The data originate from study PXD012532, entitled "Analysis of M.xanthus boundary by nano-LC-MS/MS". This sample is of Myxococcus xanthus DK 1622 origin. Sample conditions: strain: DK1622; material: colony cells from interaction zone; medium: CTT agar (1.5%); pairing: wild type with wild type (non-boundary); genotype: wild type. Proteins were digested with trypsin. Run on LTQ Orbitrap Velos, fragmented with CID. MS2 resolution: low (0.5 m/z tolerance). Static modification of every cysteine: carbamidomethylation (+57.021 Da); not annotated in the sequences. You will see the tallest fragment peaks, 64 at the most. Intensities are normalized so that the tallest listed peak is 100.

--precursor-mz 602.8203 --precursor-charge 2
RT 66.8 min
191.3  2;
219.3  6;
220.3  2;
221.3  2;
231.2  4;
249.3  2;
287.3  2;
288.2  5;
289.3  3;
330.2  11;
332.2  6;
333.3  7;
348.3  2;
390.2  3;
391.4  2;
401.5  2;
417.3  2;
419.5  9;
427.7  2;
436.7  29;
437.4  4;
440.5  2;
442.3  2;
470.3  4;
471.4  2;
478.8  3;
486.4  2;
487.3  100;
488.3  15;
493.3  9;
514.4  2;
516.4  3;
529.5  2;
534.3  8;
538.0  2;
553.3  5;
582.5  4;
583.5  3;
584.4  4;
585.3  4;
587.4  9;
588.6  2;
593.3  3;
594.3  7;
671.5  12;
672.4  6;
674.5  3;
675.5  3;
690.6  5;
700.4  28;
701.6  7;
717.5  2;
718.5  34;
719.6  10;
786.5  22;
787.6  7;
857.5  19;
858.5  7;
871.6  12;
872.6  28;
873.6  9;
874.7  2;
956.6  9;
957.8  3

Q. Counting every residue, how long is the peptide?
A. 12 residues long.

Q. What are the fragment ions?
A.
b2-H2O: 231.2
b3-H2O: 330.2
y3: 333.3
b3: 348.3
y4: 390.2
b4: 419.5
y10++: 478.8
y5: 487.3
y5 isotope: 488.3
b5-H2O: 516.4
b5: 534.3
y6-H2O: 582.5
b6-H2O: 587.4
y7: 671.5
y7 isotope: 672.4
b7-H2O: 700.4
b7-H2O isotope: 701.6
b7: 718.5
b7 isotope: 719.6
y8: 786.5
y9: 857.5
y9 isotope: 858.5
b9: 872.6
b9 isotope: 873.6
y10: 956.6
y10 isotope: 957.8

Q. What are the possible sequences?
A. FTVADAIPGSAR [0.99]

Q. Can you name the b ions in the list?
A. b3, b4, b5, b7 and b9.